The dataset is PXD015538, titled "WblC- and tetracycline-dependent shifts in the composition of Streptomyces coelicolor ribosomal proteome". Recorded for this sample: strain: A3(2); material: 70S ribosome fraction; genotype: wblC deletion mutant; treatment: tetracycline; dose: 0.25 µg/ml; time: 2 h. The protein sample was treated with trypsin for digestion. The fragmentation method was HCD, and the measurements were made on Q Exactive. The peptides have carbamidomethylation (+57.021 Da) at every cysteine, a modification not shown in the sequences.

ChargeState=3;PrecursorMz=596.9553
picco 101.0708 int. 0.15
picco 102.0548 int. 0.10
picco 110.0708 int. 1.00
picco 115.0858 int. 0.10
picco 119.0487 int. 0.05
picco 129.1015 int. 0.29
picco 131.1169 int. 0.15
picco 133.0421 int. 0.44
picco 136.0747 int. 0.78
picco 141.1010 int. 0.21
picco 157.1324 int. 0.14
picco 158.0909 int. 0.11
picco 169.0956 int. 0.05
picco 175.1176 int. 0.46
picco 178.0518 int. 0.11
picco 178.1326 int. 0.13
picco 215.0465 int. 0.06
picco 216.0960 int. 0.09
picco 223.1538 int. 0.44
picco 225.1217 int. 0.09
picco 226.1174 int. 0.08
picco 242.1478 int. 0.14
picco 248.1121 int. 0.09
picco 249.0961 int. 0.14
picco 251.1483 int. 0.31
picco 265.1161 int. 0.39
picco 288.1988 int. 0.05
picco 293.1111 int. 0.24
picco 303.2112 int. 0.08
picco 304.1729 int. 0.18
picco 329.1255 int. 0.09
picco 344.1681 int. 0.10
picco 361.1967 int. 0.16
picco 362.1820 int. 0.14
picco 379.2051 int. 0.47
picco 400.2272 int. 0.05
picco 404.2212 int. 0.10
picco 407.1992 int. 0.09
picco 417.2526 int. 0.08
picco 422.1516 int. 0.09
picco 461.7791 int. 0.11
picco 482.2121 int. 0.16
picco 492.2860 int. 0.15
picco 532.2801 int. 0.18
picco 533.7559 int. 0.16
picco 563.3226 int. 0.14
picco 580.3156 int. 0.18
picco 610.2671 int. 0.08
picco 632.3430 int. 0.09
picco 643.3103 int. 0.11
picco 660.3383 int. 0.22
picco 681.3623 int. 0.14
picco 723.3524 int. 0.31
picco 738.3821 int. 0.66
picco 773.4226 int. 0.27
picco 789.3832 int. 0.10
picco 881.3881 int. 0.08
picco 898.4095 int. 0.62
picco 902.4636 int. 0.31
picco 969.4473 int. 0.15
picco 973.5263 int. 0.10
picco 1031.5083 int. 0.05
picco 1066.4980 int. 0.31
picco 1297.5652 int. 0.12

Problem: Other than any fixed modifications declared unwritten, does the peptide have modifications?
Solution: No modifications to list.

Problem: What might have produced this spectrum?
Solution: LQHIACPACGTYNKR
Estimated probability: 0.99

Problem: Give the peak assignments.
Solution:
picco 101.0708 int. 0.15 [imm(Q)]
picco 102.0548 int. 0.10 [n/a]
picco 110.0708 int. 1.00 [imm(H)]
picco 115.0858 int. 0.10 [n/a]
picco 119.0487 int. 0.05 [n/a]
picco 129.1015 int. 0.29 [n/a]
picco 131.1169 int. 0.15 [n/a]
picco 133.0421 int. 0.44 [imm(C(cam))]
picco 136.0747 int. 0.78 [imm(Y)]
picco 141.1010 int. 0.21 [internal PA-CO]
picco 157.1324 int. 0.14 [n/a]
picco 158.0909 int. 0.11 [y1-NH3]
picco 169.0956 int. 0.05 [internal PA]
picco 175.1176 int. 0.46 [y1]
picco 178.0518 int. 0.11 [n/a]
picco 178.1326 int. 0.13 [n/a]
picco 215.0465 int. 0.06 [n/a]
picco 216.0960 int. 0.09 [n/a]
picco 223.1538 int. 0.44 [internal HI-CO]
picco 225.1217 int. 0.09 [b2-NH3]
picco 226.1174 int. 0.08 [n/a]
picco 242.1478 int. 0.14 [b2]
picco 248.1121 int. 0.09 [n/a]
picco 249.0961 int. 0.14 [n/a]
picco 251.1483 int. 0.31 [internal HI]
picco 265.1161 int. 0.39 [internal TY]
picco 288.1988 int. 0.05 [n/a]
picco 293.1111 int. 0.24 [n/a]
picco 303.2112 int. 0.08 [y2]
picco 304.1729 int. 0.18 [n/a]
picco 329.1255 int. 0.09 [internal ACP]
picco 344.1681 int. 0.10 [n/a]
picco 361.1967 int. 0.16 [b3-H2O]
picco 362.1820 int. 0.14 [b6²⁺]
picco 379.2051 int. 0.47 [b3]
picco 400.2272 int. 0.05 [y3-NH3]
picco 404.2212 int. 0.10 [n/a]
picco 407.1992 int. 0.09 [n/a]
picco 417.2526 int. 0.08 [y3]
picco 422.1516 int. 0.09 [n/a]
picco 461.7791 int. 0.11 [n/a]
picco 482.2121 int. 0.16 [internal HIAC]
picco 492.2860 int. 0.15 [b4]
picco 532.2801 int. 0.18 [n/a]
picco 533.7559 int. 0.16 [y9²⁺]
picco 563.3226 int. 0.14 [b5]
picco 580.3156 int. 0.18 [y4]
picco 610.2671 int. 0.08 [n/a]
picco 632.3430 int. 0.09 [n/a]
picco 643.3103 int. 0.11 [n/a]
picco 660.3383 int. 0.22 [n/a]
picco 681.3623 int. 0.14 [y5]
picco 723.3524 int. 0.31 [b6]
picco 738.3821 int. 0.66 [y6]
picco 773.4226 int. 0.27 [n/a]
picco 789.3832 int. 0.10 [n/a]
picco 881.3881 int. 0.08 [y7-NH3]
picco 898.4095 int. 0.62 [y7]
picco 902.4636 int. 0.31 [n/a]
picco 969.4473 int. 0.15 [y8]
picco 973.5263 int. 0.10 [n/a]
picco 1031.5083 int. 0.05 [n/a]
picco 1066.4980 int. 0.31 [y9]
picco 1297.5652 int. 0.12 [y11]

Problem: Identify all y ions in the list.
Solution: y1, y2, y3, y4, y5, y6, y7, y8, y9 and y11.

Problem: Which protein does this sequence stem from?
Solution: Large ribosomal subunit protein bL32A (rpmF1, Q9ZBQ8), residues 38 to 52.

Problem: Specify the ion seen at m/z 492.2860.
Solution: The peak at m/z 492.2860 belongs to b4, i.e. the first 4 residues (LQHI), charge 1+.